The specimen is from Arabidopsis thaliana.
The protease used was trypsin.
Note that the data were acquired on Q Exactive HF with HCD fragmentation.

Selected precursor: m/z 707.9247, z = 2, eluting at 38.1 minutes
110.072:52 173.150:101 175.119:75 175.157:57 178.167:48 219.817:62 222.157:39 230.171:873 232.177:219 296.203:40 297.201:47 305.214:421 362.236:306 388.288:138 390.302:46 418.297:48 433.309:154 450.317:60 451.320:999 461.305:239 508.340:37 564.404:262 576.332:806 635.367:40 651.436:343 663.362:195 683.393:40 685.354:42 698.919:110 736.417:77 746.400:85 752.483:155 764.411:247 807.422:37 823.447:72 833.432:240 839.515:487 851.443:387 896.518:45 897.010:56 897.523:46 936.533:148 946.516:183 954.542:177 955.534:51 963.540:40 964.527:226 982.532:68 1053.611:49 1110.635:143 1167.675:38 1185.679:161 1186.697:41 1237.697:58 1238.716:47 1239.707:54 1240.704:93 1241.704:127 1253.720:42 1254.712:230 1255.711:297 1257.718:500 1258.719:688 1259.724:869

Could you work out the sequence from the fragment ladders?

The precursor ion (m/z 707.9247, charge 2+) has a neutral mass of 1413.835 Da.

Reading from the C-terminal end, the y series starts at water plus a proton (19.018):
y1 451.320: +432.302 = K(+304.21)
y2 564.404: +113.084 = L/I
y3 651.436: +87.032 = S
y4 752.483: +101.047 = T
y5 839.515: +87.032 = S
y6 954.542: +115.027 = D
y7 1053.611: +99.069 = V
Going from the last y ion to the whole peptide (MH+): 361.23 = G with the terminal +304.21

b series (read from the N-terminus; start 1.007, a proton):
b1 362.236: +361.229 = G with the terminal +304.21
b2 461.305: +99.069 = V
b3 576.332: +115.027 = D
b4 663.362: +87.030 = S
b5 764.411: +101.049 = T
b6 851.443: +87.032 = S
b7 964.527: +113.084 = L/I
(MH+ - H2O) less the final b ion: 432.30 = K(+304.21)

Matched to (tmtpro)-GVDSTSIK(tmtpro), 1413.832 Da calc. The masses do not tell L from I, so that choice is not read from the ladders.

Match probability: 0.99
Annotated peaks:
305.214	tag ion
362.236	b1
433.309	a2
451.320	y1
461.305	b2
564.404	y2
576.332	b3
635.367	a4
651.436	y3
663.362	b4
698.919	precursor-H2O++
736.417	a5
746.400	b5-H2O
752.483	y4
764.411	b5
823.447	a6
833.432	b6-H2O
839.515	y5
851.443	b6
936.533	y6-H2O
946.516	b7-H2O
954.542	y6
964.527	b7
1053.611	y7